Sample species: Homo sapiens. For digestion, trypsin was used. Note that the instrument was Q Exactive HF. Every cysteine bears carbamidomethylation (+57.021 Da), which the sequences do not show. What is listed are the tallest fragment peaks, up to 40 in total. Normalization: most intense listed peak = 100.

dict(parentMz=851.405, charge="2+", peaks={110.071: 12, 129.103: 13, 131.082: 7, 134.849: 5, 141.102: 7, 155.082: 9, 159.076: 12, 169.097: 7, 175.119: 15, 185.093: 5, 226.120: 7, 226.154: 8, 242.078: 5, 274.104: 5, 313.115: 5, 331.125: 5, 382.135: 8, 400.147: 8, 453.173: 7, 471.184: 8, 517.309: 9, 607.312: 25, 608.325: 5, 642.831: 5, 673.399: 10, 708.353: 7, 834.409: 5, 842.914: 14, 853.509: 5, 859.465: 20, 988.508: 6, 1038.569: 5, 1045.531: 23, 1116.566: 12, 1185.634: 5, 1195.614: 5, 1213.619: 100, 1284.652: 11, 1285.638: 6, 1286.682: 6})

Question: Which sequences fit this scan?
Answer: SADGSAPAGEGEGVTLQR
Reliability: 99%

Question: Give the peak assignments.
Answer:
ion	m/z
y1	175.119
y4	517.309
y6	673.399
y8	859.465
y9	988.508
y10	1045.531
y11	1116.566
y12	1213.619
y12++	607.312
y13	1284.652
y13++	642.831
b2	159.076
b3	274.104
b4	331.125
y12-H2O	1195.614
b4-H2O	313.115
b5-H2O	400.147
b6-H2O	471.184
a2	131.082
internal-AP-CO	141.102
internal-AP	169.097
internal-PAG	226.120

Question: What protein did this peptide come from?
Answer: Large neutral amino acids transporter small subunit 1 (SLC7A5, Q01650), residues 31 to 48.

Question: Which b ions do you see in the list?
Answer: b2, b3 and b4.